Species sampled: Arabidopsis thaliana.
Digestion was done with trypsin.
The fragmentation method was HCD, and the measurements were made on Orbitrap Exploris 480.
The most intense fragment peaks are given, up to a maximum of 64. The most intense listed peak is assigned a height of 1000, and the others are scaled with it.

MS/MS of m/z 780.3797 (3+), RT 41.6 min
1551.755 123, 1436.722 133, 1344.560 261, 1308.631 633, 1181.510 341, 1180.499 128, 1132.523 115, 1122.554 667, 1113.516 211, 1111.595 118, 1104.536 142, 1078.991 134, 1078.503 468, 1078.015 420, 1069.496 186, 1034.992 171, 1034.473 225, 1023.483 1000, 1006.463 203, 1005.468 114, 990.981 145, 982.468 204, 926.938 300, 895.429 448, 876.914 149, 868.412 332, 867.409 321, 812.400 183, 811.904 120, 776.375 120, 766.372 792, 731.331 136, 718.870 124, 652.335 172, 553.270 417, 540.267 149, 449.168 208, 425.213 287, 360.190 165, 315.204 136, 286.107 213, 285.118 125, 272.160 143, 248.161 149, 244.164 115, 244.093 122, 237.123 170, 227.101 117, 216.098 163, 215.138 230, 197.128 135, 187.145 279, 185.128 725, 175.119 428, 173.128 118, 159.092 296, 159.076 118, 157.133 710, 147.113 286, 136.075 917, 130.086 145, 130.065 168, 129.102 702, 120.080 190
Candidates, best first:
1. LASSQTEADKWVQENVQSYR, probability 0.99
Modifications: none
Elemental formula: C100H155N29O36
Calculated mass: 2338.1190 Da
Error: -0.7 ppm
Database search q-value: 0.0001
Observed mass: 2338.117 Da
Order not shown by the fragments: T6-E7, S18-Y19
Ion assignments: immonium Y 136.075; a2 157.133; int AS 159.076; immonium W 159.092; y1 175.119; b2 185.128; int SQ 216.098; int EN 244.093; a3 244.164; b3 272.160; y3 425.213; y4 553.270; y5 652.335; y11 2+ 718.870; y6 766.372; y12 2+ 776.375; y13 2+ 811.904; y13 2+ iso1 812.400; y14-H2O 2+ 867.409; y7 895.429; y15 2+ 926.938; y16-NH3 2+ 982.468; y16 2+ 990.981; y8-H2O 1005.468; y8-NH3 1006.463; y8 1023.483; y17 2+ 1034.473; y18-NH3 2+ 1069.496; y18 2+ 1078.015; y9-H2O 1104.536; y19 2+ 1113.516; y9 1122.554; y10 1308.631; y11 1436.722; y12 1551.755